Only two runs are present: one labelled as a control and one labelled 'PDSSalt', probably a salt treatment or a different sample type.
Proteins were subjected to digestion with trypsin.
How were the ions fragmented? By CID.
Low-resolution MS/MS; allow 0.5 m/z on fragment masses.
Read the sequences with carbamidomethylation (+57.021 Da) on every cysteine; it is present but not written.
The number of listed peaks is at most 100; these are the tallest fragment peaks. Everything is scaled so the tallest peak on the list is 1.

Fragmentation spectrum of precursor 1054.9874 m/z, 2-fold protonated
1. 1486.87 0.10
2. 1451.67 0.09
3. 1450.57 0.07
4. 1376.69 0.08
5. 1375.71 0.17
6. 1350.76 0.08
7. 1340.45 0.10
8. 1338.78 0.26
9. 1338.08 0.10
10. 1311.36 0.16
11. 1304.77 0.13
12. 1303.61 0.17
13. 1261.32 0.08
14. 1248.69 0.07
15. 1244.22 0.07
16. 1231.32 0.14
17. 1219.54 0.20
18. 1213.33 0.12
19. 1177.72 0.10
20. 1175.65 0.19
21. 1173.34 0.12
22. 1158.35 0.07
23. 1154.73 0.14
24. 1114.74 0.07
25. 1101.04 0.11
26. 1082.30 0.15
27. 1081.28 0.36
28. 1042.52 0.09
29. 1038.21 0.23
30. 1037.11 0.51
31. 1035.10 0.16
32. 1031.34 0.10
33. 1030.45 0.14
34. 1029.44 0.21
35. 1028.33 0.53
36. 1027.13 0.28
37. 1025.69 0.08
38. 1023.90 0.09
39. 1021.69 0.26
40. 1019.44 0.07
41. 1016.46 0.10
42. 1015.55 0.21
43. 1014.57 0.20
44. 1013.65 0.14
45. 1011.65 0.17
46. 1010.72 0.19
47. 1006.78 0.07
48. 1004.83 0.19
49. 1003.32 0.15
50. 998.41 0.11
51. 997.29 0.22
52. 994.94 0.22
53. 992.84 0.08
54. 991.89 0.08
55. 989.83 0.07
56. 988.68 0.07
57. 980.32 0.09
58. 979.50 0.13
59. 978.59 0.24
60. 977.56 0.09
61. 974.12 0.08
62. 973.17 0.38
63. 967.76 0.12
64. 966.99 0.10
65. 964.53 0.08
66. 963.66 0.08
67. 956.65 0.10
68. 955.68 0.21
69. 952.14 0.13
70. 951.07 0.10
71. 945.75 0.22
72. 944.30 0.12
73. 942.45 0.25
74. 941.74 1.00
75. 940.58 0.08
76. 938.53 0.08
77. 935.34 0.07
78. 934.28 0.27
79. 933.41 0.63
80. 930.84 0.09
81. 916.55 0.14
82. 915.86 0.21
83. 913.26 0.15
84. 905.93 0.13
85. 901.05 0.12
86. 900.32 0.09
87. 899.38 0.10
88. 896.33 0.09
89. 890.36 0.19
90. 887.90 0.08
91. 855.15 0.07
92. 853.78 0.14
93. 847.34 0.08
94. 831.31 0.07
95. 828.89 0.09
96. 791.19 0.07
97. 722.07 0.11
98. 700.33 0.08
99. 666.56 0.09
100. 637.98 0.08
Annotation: 899.38 (b8), 1028.33 (b9), 1029.44 (b9 13C), 1081.28 (y8), 1082.30 (y8 13C), 1158.35 (b10-NH3), 1303.61 (b11), 1304.77 (b11 13C), 1311.36 (y10), 1450.57 (b12)
Rank 1: SEILQNLTEFQFSCVMY
Certainty: long shot
Observed mass: 2107.960 Da